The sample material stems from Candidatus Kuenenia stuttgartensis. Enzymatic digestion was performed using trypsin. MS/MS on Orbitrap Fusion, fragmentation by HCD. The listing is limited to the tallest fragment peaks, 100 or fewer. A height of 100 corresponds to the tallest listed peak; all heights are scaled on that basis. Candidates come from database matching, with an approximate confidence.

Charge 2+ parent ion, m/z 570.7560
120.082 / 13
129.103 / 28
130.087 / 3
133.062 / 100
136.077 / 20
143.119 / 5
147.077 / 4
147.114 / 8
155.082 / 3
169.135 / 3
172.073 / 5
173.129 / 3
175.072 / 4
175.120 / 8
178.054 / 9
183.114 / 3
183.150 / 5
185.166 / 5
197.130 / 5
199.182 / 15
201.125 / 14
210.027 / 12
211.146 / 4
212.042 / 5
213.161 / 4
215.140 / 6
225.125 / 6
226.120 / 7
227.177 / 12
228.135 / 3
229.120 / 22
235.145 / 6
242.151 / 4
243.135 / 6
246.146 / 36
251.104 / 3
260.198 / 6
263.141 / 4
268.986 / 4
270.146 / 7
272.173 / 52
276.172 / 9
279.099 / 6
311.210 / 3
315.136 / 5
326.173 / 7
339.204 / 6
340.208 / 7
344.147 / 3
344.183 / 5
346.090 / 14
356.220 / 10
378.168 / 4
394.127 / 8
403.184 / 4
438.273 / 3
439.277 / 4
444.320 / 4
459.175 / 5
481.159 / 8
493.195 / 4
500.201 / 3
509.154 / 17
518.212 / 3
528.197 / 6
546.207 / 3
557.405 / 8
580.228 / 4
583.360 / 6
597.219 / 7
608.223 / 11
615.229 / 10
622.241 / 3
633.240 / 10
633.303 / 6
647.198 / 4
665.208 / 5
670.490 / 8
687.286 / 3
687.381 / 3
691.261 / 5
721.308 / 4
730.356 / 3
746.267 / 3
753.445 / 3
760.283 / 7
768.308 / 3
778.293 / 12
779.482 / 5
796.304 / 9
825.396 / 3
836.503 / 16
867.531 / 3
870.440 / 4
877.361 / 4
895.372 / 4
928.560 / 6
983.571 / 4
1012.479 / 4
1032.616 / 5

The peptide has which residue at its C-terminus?
Asparagine (N).

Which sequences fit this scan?
SSIDDDYVLN [99%]

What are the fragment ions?
| m/z | ion |
|---|---|
| 133.062 | y1 |
| 246.146 | y2 |
| 229.120 | y2-NH3 |
| 136.077 | Y immonium |
| 509.154 | int DDDY |
| 346.090 | int DDD |
| 778.293 | b7-H2O |
| 633.240 | b6 |
| 615.229 | b6-H2O |
| 796.304 | b7 |
| 394.127 | int DDY |
| 270.146 | b3-H2O |
| 459.175 | int IDDD |
| 378.168 | int DYV |
| 175.072 | b2 |
| 877.361 | b8-H2O |
| 721.308 | y6-NH3 |
| 403.184 | b4 |
| 147.077 | a2 |
| 895.372 | b8 |
| 493.195 | int DDYV |
| 518.212 | b5 |
| 500.201 | b5-H2O |
| 768.308 | a7 |
| 344.147 | int IDD |
| 228.135 | y2-H2O |

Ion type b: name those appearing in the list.
b2, b4, b5, b6, b7 and b8.

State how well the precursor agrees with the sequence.
Calc. m/z 570.7564, error -0.7 ppm.

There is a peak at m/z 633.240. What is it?
m/z: 633.240 | Ion: b6 | Description: the first 6 residues (SSIDDD), charge 1+